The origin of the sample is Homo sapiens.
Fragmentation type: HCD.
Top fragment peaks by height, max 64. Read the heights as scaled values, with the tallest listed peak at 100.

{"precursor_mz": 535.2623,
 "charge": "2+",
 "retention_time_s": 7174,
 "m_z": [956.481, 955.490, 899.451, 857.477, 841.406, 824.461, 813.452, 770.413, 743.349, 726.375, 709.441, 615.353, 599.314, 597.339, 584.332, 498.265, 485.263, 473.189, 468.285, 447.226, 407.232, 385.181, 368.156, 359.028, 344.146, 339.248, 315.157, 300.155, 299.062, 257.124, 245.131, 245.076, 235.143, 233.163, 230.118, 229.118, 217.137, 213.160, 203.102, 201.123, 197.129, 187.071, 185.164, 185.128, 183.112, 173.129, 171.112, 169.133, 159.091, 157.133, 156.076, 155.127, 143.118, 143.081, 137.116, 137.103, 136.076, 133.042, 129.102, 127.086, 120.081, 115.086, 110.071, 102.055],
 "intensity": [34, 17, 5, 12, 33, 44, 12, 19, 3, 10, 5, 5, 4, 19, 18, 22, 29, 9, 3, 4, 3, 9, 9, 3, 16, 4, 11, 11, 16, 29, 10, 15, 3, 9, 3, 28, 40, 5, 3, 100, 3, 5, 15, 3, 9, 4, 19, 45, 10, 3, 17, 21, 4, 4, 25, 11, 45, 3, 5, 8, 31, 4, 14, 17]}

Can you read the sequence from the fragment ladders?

The 2+ precursor ion, m/z 535.2623, has neutral mass 1068.510 Da.

The y ladder begins at 19.018 (water plus a proton) and is read from the C-terminus:
y1 156.076: +137.058 = H
y2 257.124: +101.048 = T
y3 385.181: +128.057 = Q
y4 498.265: +113.084 = L/I
y5 597.339: +99.074 = V
y6 726.375: +129.036 = E
y7 841.406: +115.031 = D
What is left from the last y ion to MH+: 228.11 = a gap that fits D + L/I, or E + V, or M + P (order open)

b series, read from the N-terminus, beginning at a proton (1.007):
b2 229.118: +228.111 = a gap that fits D + L/I, or E + V, or M + P (order open)
b3 344.146: +115.028 = D
b4 473.189: +129.043 = E

Reading, N- to C-terminus: (228.111 Da)DEVLQTH (unresolved stretches are given as masses). Mass does not tell L from I, so L stands for either.

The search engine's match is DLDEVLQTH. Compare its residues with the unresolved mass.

228.111 = DL (calculated 228.111)
Calculated mass 1068.509 Da; observed 1068.510 Da.

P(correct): 0.99
Fragment assignments: a2 201.123, y7 841.406, y2 257.124, b2 229.118, y4 498.265, y5 597.339, y1 156.076, imm(E) 102.055, b3 344.146, imm(H) 110.071, y6 726.375, y3 385.181, y3-NH3 368.156, b4 473.189